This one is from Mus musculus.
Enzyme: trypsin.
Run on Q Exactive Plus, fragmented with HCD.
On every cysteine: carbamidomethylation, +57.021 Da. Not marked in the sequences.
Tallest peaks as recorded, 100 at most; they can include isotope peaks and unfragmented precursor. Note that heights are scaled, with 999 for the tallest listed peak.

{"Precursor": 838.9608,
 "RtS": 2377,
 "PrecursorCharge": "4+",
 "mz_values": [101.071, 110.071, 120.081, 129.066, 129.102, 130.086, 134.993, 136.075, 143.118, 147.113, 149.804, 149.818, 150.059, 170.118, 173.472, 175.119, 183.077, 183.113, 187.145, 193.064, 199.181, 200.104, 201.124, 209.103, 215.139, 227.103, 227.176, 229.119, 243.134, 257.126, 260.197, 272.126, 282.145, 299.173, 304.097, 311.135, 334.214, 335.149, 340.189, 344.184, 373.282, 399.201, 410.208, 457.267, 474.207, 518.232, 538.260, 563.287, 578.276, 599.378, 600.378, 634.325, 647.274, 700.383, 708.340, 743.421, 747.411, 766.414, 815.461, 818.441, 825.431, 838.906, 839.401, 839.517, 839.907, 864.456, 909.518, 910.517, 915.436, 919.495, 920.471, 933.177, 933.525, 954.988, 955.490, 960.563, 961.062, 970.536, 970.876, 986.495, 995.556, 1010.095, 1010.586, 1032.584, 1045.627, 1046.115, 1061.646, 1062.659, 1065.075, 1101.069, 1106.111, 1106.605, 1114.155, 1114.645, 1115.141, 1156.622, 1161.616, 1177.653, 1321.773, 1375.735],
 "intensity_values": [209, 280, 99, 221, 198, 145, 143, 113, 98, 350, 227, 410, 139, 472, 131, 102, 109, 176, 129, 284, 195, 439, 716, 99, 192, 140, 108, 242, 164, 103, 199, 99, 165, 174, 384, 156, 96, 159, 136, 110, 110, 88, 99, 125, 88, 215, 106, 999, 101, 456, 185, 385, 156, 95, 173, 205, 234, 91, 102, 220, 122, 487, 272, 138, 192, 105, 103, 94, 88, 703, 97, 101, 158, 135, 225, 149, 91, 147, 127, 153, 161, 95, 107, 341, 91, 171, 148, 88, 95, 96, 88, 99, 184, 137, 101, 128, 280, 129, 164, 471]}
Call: no reliable match